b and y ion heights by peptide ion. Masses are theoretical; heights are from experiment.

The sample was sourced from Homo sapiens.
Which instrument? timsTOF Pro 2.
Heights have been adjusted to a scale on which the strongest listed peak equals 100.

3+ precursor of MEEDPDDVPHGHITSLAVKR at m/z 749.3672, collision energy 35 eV
261.090 59 b2
387.745 84 y7^2
390.133 66 b3
402.282 23 y3
505.160 66 b4
512.817 100 y9^2
541.327 100 y10^2
602.213 25 b5
658.383 91 y12^2
673.436 51 y6
707.917 98 y13^2
765.431 46 y14^2
774.483 9 y7
822.944 59 y15^2
832.267 38 b7
871.471 70 y16^2
922.910 62 b17^2
928.984 84 y17^2
931.335 49 b8
993.506 79 y18^2
1024.626 41 y9
1058.027 66 y19^2
1081.648 41 y10
1315.759 8 y12

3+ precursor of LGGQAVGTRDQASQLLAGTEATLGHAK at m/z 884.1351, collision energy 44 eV
356.193 33 b4
412.230 7 y4
427.230 67 b5
492.759 94 y10^2
525.314 63 y5
526.298 46 b6
528.278 66 y11^2
542.281 64 b11^2
577.799 50 b12^2
583.320 66 b7
626.362 50 y6
641.362 60 y13^2
685.345 56 b14^2
697.399 57 y7
741.887 59 b15^2
784.426 74 y16^2
798.429 51 b16^2
826.442 74 y8
840.469 63 b9
862.458 35 b18^2
927.489 44 y9
955.496 21 b10
977.503 100 b20^2
984.019 50 y19^2
984.511 79 y10
1013.022 66 b21^2
1055.548 37 y11
1063.053 27 y21^2
1063.545 79 b22^2
1112.588 82 y22^2
1148.106 79 y23^2
1148.598 54 b24^2
1154.591 59 b12
1168.632 63 y12
1217.128 53 b25^2
1241.623 17 b13
1369.682 28 b14

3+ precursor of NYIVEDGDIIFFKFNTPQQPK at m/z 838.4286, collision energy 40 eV
244.166 33 y2
278.114 33 b2
391.198 69 b3
490.266 28 b4
500.283 25 y4
597.336 35 y5
698.383 37 y6
747.909 19 y12^2
791.357 28 b7
812.426 26 y7
890.475 24 y15^2
906.384 23 b8
947.989 63 y16^2
958.975 33 b16^2
959.495 32 y8
1012.510 47 y17^2
1062.044 100 y18^2
1087.589 24 y9
1118.586 33 y19^2
1234.658 12 y10
1494.810 31 y12

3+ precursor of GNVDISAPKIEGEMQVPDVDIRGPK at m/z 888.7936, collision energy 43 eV
271.140 35 b3
386.167 46 b4
392.737 64 y7^2
441.738 36 b9^2
457.288 32 y4
498.777 74 y9^2
499.251 100 b5
548.311 39 y10^2
570.372 57 y5
586.283 20 b6
655.833 52 b13^2
657.320 35 b7
677.861 57 y12^2
685.399 45 y6
721.353 43 b14^2
754.373 36 b8
770.893 59 y14^2
784.468 5 y7
785.383 51 b15^2
834.917 52 b16^2
882.468 29 b9
883.443 60 b17^2
899.495 40 y8
940.957 27 b18^2
995.552 46 b10
996.547 75 y9
1004.530 35 y18^2
1040.049 49 y19^2
1083.565 5 y20^2
1095.616 34 y10
1104.546 31 b21^2
1140.107 43 y21^2
1182.597 40 b22^2
1197.620 30 y22^2
1223.674 5 y11
1569.758 22 b15
1668.826 29 b16
1669.821 15 y15

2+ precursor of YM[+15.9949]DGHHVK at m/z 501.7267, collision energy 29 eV
383.240 78 y3
426.133 100 b3
520.299 64 y4
577.320 91 y5
620.213 75 b5
692.347 74 y6
757.272 55 b6
839.383 88 y7
856.341 87 b7

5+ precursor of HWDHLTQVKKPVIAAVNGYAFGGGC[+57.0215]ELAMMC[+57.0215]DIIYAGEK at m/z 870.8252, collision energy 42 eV
404.214 36 y4
509.249 40 b8^2
534.755 82 y9^2
567.277 46 y5
573.296 76 b9^2
600.275 66 y10^2
680.361 35 y6
735.404 56 b12^2
793.445 43 y7
862.983 50 b15^2
908.472 54 y8
912.518 44 b16^2
987.925 38 y18^2
998.050 42 b18^2
1068.503 42 y9
1079.581 48 b19^2
1115.100 53 b20^2
1199.543 37 y10
1207.020 100 y22^2
1217.145 46 b22^2
1330.584 53 y11
1401.621 50 y12
1514.705 44 y13

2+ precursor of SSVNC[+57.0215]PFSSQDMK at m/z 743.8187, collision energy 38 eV
274.140 29 b3
278.153 37 y2
388.183 35 b4
393.180 21 y3
521.239 13 y4
548.213 26 b5
608.271 21 y5
645.266 26 b6
695.303 97 y6
792.334 20 b7
842.371 29 y7
939.424 100 y8
966.399 35 b9
1099.455 40 y9
1209.484 20 b11
1213.498 71 y10
1312.566 18 y11
1399.598 8 y12

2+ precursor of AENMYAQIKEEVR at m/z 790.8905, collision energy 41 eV
274.187 36 y2
315.130 63 b3
403.230 31 y3
446.170 39 b4
532.273 41 y4
609.234 36 b5
660.367 33 y5
680.271 32 b6
773.452 39 y6
808.329 33 b7
901.510 57 y7
921.413 31 b8
972.547 100 y8
1135.611 31 y9
1178.551 18 b10
1266.651 39 y10
1307.594 30 b11
1380.694 27 y11

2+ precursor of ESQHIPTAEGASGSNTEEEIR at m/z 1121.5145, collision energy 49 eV
482.199 42 b4
595.283 37 b5
793.384 42 b7
864.421 19 b8
1121.507 100 y10
1121.522 48 b11
1647.746 5 y16

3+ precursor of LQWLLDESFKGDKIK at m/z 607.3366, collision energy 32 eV
242.150 35 b2
388.292 23 y3
428.229 30 b3
503.319 50 y4
526.293 28 y9^2
541.313 9 b4
560.340 24 y5
583.806 40 y10^2
640.348 100 y11^2
696.890 62 y12^2
780.906 35 b13^2
789.930 93 y13^2
835.504 33 y7
853.959 41 y14^2
922.536 22 y8
1051.578 19 y9
1166.605 25 y10
1279.689 23 y11
1392.773 22 y12

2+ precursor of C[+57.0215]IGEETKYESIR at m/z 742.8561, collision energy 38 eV
274.122 79 b2
504.278 83 y4
589.229 100 b5
896.484 74 y7
1025.526 95 y8
1211.590 67 y10

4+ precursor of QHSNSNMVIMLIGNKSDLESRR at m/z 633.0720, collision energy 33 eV
330.693 37 y5^2
353.157 46 b3
388.206 39 y6^2
449.695 32 b8^2
506.237 47 b9^2
552.791 47 y9^2
554.232 38 b5
581.302 100 y10^2
637.844 62 y11^2
660.379 10 y5
668.275 45 b6
694.386 39 y12^2
759.906 47 y13^2
775.406 30 y6
799.315 32 b7
816.448 34 y14^2
862.438 18 y7
865.983 45 y15^2
898.384 23 b8
935.451 8 b17^2
988.524 30 y17^2
1011.468 15 b9
1032.040 29 y18^2
1142.508 23 b10
1274.681 23 y11

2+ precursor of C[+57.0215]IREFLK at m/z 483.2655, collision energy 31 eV
260.197 33 y2
274.122 38 b2
407.265 30 y3
430.223 25 b3
536.308 36 y4
559.266 40 b4
692.409 26 y5
706.334 100 b5
805.493 19 y6
819.418 79 b6